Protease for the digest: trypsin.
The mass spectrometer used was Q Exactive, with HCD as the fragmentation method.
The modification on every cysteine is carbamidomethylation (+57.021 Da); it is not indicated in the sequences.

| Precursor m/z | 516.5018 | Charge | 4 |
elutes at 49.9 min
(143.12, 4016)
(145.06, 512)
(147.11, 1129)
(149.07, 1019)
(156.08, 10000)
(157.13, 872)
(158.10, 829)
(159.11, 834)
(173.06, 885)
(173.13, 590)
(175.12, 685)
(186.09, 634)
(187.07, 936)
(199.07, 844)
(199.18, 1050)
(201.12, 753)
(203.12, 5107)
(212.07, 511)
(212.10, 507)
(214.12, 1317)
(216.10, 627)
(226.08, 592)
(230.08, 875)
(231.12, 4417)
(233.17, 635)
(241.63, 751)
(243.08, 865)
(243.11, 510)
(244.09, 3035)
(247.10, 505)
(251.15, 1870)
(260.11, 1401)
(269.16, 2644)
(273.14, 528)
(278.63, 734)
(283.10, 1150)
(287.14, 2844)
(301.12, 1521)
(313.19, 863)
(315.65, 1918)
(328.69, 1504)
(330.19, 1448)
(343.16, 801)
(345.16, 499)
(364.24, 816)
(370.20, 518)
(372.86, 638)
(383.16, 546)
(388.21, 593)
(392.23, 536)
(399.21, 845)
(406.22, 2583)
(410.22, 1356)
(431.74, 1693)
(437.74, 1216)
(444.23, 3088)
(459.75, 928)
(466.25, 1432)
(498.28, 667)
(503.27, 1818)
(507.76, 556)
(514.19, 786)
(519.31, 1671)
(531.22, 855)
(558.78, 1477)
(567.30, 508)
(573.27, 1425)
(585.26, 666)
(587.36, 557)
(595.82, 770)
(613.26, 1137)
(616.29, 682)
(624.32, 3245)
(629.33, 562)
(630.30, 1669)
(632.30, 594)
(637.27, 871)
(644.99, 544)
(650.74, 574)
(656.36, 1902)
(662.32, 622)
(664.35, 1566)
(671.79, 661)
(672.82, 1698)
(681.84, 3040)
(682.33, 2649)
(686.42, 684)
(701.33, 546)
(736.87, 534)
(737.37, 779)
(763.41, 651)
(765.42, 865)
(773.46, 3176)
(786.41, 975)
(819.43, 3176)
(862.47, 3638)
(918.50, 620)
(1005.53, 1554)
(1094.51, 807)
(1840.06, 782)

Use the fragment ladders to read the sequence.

The precursor is at m/z 516.5018, its charge is 4+, and its neutral mass is 2061.978 Da.

In the y series, reading runs from the C-terminus and begins at water plus a proton (19.018):
y1 156.08: +137.06 = H
y2 269.16: +113.08 = L/I
y3 406.22: +137.06 = H
y4 519.31: +113.09 = L/I
y5 656.36: +137.05 = H
y6 819.43: +163.07 = Y
y7 918.50: +99.07 = V
y8 1005.53: +87.03 = S
The last y ion falls 1057.46 short of MH+, which corresponds to a gap (residues unknown)

b series, N-terminal residue first, counted from a proton (1.007):
b2 231.12: +230.11 = maybe M + V; order not shown
b3 330.19: +99.07 = V
b4 444.23: +114.04 = N
b5 573.27: +129.04 = E
b6 630.30: +57.03 = G
b7 701.33: +71.03 = A

Across the two ladders, b 701.33 to the complement of y 1005.53: 357.13 = a gap (residues unknown)

From these steps alone: <gap 230.11>VNEGA<gap 357.13>SVYHLHLH. Each L may be isoleucine.

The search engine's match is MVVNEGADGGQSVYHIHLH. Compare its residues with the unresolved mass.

230.11: MV, 230.109 by calculation
357.13: DGGQ, 357.128 by calculation
Whole peptide: calculated 2061.969 Da, measured 2061.978.

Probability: 99%
Matched peaks:
145.06 int(DG-28)
156.08 y1
173.06 int(DG)
186.09 int(GQ)
187.07 int(EG)
203.12 a2
214.12 int(VN)
216.10 int(QS)
226.08 int(NE-18)
230.08 int(DGG)
231.12 b2
243.11 int(GGQ)
244.09 int(NE)
251.15 y2-18
269.16 y2
283.10 int(NEG-18)
301.12 int(NEG)
313.19 int(VVN)
328.69 y5(2+)
330.19 b3
343.16 int(VNE)
364.24 int(IHL)
388.21 y3-18
406.22 y3
410.22 y6(2+)
444.23 b4
459.75 y7(2+)
503.27 y8(2+)
519.31 y4
558.78 y9-17(2+)
567.30 y9(2+)
573.27 b5
613.26 b6-17
624.32 y11(2+)
630.30 b6
656.36 y5
672.82 y12-18(2+)
681.84 y12(2+)
701.33 b7
819.43 y6
918.50 y7
1005.53 y8